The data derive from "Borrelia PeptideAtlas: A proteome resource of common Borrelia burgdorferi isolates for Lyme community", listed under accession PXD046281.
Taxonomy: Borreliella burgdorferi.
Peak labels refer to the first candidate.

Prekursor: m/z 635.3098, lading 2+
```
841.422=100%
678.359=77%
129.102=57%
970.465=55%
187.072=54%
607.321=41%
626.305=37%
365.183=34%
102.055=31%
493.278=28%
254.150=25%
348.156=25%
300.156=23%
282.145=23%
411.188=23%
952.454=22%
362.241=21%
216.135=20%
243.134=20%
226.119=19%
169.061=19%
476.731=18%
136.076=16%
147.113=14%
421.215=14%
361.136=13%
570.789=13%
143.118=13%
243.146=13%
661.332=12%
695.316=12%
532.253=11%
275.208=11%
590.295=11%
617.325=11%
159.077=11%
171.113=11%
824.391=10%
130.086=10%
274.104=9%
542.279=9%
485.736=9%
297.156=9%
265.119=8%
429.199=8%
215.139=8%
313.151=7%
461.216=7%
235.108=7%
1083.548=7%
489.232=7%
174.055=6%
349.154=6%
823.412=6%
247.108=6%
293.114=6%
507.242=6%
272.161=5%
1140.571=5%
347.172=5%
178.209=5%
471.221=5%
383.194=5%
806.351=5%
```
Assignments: 607.321 -> y5 | 678.359 -> y6 | 841.422 -> y7 | 421.215 -> y7^2+ | 970.465 -> y8 | 485.736 -> y8^2+ | 1140.571 -> y10 | 570.789 -> y10^2+ | 243.134 -> b2 | 300.156 -> b3 | 429.199 -> b4 | 590.295 -> y5-17 | 661.332 -> y6-17 | 823.412 -> y7-18 | 824.391 -> y7-17 | 952.454 -> y8-18 | 476.731 -> y8-18^2+ | 282.145 -> b3-18 | 411.188 -> b4-18 | 102.055 -> a1 | 215.139 -> a2 | 272.161 -> a3 | 626.305 -> p-18^2+ | 143.118 -> int(IG-28) | 159.077 -> int(GE-28) | 169.061 -> int(GE-18) | 171.113 -> int(IG) | 187.072 -> int(GE) | 235.108 -> int(YA) | 265.119 -> int(EY-28) | 293.114 -> int(EY) | 136.076 -> Y immonium
Likeliest peptide: (ac)-SIGEYAITAM(ox)R
Conf.: 0.65
Runners-up: (ac)-SIEGYAITAM(ox)R, probability 0.10
Neutral mass: 1268.605 Da